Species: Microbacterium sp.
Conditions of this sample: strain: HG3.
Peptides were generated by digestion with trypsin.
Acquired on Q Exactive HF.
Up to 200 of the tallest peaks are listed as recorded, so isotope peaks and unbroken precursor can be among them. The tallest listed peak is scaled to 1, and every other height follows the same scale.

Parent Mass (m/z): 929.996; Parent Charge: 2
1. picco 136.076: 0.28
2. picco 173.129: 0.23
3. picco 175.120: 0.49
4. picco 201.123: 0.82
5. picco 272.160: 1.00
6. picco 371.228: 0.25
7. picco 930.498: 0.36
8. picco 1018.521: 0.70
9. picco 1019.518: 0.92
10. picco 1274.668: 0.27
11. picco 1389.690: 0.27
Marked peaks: 272.160 [b3]; 1019.518 [y9]; 201.123 [b2]; 175.120 [y1]; 1389.690 [y13]; 1274.668 [y12]; 371.228 [b4]; 173.129 [a2]
Peptide: SIAVVDAALGDTTIIN[+0.9840]ER [0.50]; anything else [0.50]